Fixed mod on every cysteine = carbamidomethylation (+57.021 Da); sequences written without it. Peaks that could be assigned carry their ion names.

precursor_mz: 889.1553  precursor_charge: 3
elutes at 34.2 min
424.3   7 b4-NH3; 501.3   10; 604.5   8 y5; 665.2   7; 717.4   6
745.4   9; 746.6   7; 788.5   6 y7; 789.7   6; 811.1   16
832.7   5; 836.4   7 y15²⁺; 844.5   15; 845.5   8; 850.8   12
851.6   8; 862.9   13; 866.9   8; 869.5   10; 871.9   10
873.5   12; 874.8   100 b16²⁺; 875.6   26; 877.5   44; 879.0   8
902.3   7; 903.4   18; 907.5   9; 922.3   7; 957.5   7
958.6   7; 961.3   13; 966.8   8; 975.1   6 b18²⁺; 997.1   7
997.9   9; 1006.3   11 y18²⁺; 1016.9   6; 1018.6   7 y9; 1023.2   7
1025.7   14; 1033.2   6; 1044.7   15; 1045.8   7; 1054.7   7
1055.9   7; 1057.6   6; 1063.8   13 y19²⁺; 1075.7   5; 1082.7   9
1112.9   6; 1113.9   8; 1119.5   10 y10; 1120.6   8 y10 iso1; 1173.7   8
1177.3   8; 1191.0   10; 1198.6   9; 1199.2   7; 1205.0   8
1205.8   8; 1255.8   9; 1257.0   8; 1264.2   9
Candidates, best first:
#1 QQAIVDLLLNHTSLTTEALSEQLK 90%
PTMs: none | Elemental formula: C116H197N31O40 | Theoretical neutral mass: 2664.4334 Da | Observed mass: 2664.444 Da

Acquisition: Sample details: method: intact protein mass, micrOTOF II ESI-TOF. The peptides come from proteins digested with trypsin. Ions fragmented via CID. MS2 resolution: low (0.5 m/z tolerance).